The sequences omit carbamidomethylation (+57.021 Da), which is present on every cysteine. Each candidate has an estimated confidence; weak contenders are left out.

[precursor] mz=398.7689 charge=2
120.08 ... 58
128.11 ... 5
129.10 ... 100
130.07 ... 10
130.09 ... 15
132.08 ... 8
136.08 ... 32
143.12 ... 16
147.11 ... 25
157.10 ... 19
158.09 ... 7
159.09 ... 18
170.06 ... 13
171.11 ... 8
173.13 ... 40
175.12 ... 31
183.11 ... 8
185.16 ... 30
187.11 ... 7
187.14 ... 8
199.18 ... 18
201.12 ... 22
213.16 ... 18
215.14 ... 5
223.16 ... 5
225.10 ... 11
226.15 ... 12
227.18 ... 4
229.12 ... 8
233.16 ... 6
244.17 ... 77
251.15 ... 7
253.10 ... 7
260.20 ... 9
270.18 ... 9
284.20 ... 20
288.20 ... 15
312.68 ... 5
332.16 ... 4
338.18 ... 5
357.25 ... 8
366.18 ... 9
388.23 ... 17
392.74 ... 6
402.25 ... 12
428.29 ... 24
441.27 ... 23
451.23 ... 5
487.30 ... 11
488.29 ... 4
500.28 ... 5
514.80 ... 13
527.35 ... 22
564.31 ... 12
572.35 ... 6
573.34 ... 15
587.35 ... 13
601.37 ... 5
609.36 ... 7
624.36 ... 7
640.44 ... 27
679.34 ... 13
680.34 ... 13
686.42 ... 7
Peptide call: GVLVALPK (almost certain, 99%)
Precursor mass error: +1.8 ppm | From protein: E3 ubiquitin-protein ligase RNF10 (RNF10, Q8N5U6) | Residues: 302-309 | Protein's organism: Homo sapiens | Measured neutral mass: 795.523 Da | Residues whose order the peaks leave open: G1-V2
Interpreted peaks: 129.10 -> a2 | 244.17 -> y2 | 640.44 -> y6 | 147.11 -> y1 | 428.29 -> y4 | 527.35 -> y5 | 284.20 -> int. LVA | 157.10 -> b2 | 130.09 -> y1-NH3 | 226.15 -> y2-H2O | 270.18 -> b3 | 357.25 -> y3

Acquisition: The material is from Homo sapiens. Experimental condition: strain: SUM159; material: cancer cells; resistance: MZ1-resistant; extract: total proteome. Enzyme used for proteolysis: trypsin. Spectra were acquired by HCD fragmentation.